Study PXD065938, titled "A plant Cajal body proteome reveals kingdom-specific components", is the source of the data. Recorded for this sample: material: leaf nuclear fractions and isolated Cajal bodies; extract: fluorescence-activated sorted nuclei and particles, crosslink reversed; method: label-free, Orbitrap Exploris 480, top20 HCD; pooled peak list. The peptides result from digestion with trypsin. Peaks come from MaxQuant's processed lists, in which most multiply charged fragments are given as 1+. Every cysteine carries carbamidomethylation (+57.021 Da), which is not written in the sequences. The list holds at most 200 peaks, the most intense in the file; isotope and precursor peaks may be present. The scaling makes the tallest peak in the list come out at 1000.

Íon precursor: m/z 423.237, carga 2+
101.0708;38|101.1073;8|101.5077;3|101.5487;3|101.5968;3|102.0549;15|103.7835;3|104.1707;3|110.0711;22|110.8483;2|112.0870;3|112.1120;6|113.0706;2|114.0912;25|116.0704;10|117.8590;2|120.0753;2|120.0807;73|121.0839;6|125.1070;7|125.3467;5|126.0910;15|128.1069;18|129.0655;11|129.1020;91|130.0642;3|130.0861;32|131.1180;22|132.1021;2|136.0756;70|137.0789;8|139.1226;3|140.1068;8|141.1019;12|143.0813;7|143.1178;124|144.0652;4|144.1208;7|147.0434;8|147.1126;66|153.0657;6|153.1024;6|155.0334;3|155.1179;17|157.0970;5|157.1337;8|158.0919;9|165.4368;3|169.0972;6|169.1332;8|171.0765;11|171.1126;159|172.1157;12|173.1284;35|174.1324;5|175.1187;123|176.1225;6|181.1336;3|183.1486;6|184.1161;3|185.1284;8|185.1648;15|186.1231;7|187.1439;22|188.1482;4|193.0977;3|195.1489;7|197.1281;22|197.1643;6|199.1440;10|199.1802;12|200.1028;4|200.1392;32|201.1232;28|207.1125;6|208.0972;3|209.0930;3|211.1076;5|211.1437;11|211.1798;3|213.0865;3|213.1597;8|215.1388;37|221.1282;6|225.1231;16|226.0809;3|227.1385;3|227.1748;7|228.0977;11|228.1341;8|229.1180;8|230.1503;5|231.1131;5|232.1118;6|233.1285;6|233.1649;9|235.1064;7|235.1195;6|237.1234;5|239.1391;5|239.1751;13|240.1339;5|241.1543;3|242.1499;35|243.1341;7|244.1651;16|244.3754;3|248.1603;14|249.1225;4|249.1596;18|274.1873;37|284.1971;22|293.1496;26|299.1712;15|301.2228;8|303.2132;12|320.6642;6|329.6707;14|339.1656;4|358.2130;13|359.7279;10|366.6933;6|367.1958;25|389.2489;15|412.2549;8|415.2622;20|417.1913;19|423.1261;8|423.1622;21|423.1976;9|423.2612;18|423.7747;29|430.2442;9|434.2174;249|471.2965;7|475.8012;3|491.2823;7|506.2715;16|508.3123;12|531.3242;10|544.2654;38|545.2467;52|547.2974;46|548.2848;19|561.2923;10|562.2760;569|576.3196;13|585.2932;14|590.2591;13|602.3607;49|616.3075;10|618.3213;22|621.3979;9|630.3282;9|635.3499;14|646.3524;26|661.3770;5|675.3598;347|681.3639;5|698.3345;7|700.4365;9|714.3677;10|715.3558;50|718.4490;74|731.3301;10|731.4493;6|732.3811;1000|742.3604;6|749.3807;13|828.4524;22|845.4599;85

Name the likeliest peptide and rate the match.
  LGLQCVR (99%)

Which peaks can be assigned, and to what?
732.3811: y6
562.2760: y4
675.3598: y5
434.2174: y3
171.1126: b2
143.1178: a2
175.1187: y1
845.4599: prec
545.2467: y4-NH3
715.3558: y6-NH3
101.0708: immonium Q
544.2654: y4-H2O
274.1873: y2
242.1499: internal LQ
284.1971: b3
417.1913: y3-NH3
299.1712: internal GLQ
329.6707: y5-NH3^2
172.1157: b2 M+1
158.0919: y1-NH3
412.2549: b4
144.1208: a2 M+1
153.1024: b2-H2O
176.1225: y1 M+1
366.6933: y6^2
112.0870: immonium R-NH3

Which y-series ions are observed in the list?
y1, y2, y3, y4, y5 and y6.

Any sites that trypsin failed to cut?
None were missed.